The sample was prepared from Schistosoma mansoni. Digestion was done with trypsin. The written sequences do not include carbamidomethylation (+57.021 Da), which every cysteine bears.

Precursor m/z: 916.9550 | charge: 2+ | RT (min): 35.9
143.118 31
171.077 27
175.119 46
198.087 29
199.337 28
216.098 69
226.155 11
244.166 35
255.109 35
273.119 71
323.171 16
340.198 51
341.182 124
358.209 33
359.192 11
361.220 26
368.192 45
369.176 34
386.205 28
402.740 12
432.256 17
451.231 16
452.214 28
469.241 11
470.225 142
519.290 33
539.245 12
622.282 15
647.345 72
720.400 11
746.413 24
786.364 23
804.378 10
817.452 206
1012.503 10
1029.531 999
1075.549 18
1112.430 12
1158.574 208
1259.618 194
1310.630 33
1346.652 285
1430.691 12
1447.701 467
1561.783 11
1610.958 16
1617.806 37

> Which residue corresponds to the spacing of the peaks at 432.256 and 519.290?
The gap comes to 87.034. The residue that fits is serine (S), residue mass 87.032.

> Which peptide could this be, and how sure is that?
1. QSGITSTEPDAVQSASVR (0.99)

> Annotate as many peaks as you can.
- 175.119: y1
- 198.087: b2-H2O
- 216.098: b2
- 255.109: b3-H2O
- 273.119: b3
- 358.209: a4
- 359.192: internal-SGIT
- 361.220: y3
- 368.192: b4-H2O
- 369.176: b4-NH3
- 386.205: b4
- 432.256: y4
- 469.241: b5-H2O
- 470.225: b5-NH3
- 519.290: y5
- 647.345: y6
- 746.413: y7
- 786.364: b8-H2O
- 804.378: b8
- 817.452: y8
- 1012.503: y10-NH3
- 1029.531: y10
- 1158.574: y11
- 1259.618: y12
- 1346.652: y13
- 1447.701: y14
- 1617.806: y16